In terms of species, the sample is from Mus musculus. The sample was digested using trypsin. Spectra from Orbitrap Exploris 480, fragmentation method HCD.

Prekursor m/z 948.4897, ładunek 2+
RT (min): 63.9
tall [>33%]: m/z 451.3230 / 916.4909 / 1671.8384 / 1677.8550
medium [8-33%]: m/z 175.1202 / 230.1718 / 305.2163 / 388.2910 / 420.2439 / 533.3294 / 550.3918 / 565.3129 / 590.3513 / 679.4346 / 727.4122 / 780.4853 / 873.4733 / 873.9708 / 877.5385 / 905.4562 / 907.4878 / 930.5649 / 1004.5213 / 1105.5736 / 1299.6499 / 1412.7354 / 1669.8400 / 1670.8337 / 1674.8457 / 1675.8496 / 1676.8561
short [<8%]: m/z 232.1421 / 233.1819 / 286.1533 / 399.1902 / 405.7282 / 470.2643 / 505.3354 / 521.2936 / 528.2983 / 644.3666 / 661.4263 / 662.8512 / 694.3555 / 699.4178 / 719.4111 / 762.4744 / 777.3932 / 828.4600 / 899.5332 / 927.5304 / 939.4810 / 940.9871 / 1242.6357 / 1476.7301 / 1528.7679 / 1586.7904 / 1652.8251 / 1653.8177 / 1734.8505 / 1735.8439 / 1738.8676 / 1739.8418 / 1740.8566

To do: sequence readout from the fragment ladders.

Given a precursor m/z of 948.4897 and a charge of 2+, the neutral mass equals 1894.965 Da.

Reading from the C-terminal end, the y series starts at water plus a proton (19.018):
y1 175.1202: +156.1024 = R
y2 232.1421: +57.0219 = G
y 565.3129: +333.1708 = a gap that this step does not resolve
y 694.3555: +129.0426 = E
y 1476.7301: +782.3746 = a gap that this step does not resolve
Mass difference, last y ion to MH+: 419.24 = D with the terminal +304.21

b series (read from the N-terminus; start 1.007, a proton):
b1 420.2439: +419.2366 = D with the terminal +304.21
b2 533.3294: +113.0855 = L/I
b3 590.3513: +57.0219 = G
b4 727.4122: +137.0609 = H
b5 828.4600: +101.0478 = T
b6 927.5304: +99.0704 = V

Across the two ladders, b 927.5304 to the complement of y 694.3555: 275.09 = tentatively M(+15.99) + Q, order unknown

Together the steps give [TMTpro]-DLGHTV{275.09}E{333.1708}GR, with each open stretch written as its mass. L stands for leucine or isoleucine, which have the same mass.

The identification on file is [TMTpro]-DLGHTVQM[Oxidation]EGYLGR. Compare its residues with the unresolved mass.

The gap of 275.09 is QM[Oxidation], calculated 275.094.
The gap of 333.1708 is GYL, calculated 333.169.
Its calculated mass is 1894.953 Da, and the precursor gives 1894.965.

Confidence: 99%
Labelled peaks:
  175.1202 y1
  232.1421 y2
  565.3129 y5
  694.3555 y6
  1476.7301 y13
  420.2439 b1
  533.3294 b2
  590.3513 b3
  727.4122 b4
  828.4600 b5
  927.5304 b6
  528.2983 b7++
  777.3932 y7-CH4SO
  905.4562 y8-CH4SO
  1004.5213 y9-CH4SO
  1105.5736 y10-CH4SO
  1242.6357 y11-CH4SO
  1299.6499 y12-CH4SO
  1412.7354 y13-CH4SO
  505.3354 a2
  699.4178 a4
  899.5332 a6
  916.4909 precursor-CH4SO++
  939.4810 precursor-H2O++
  305.2163 whole tag